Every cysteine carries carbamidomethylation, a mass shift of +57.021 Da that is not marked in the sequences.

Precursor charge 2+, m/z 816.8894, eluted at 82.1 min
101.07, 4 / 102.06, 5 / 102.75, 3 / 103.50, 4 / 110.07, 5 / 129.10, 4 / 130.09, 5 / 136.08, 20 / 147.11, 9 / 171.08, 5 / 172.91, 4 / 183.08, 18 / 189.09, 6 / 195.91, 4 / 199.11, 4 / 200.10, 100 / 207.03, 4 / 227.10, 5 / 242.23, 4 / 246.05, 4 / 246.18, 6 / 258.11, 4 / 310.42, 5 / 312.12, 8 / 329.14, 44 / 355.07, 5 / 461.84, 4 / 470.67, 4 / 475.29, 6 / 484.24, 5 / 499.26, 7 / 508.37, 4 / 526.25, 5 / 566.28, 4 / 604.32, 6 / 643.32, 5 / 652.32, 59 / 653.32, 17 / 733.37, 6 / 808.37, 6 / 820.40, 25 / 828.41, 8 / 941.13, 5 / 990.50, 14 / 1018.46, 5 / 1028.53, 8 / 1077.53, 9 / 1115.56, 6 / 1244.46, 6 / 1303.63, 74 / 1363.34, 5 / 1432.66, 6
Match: AQEPESGLSEETQVK with an M+1 precursor
How sure: 90%
Mods: none
Calculated mass: 1630.7686 Da
Organism: Homo sapiens
Fragment assignments: 101.07: imm(Q), 102.06: imm(E), 129.10: y1-H2O, 130.09: y1-NH3, 147.11: y1, 183.08: b2-NH3, 199.11: int(EP-CO), 200.10: b2, 227.10: int(EP), 246.18: y2, 258.11: int(QE), 312.12: b3-NH3, 329.14: b3, 475.29: y4, 484.24: int(PESGL), 604.32: y5, 643.32: y12-H2O 2+, 652.32: y12 2+, 733.37: y6, 820.40: y7, 990.50: y9, 1077.53: y10, 1303.63: y12, 1432.66: y13

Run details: Sample: Homo sapiens. The sample: material: prostate tissue (FFPE); method: Super-SILAC spike-in, Q Exactive; extract: whole cell protein extract, FASP, SAX fractionated. Peptides were generated by digestion with trypsin. Precursors were fragmented using HCD.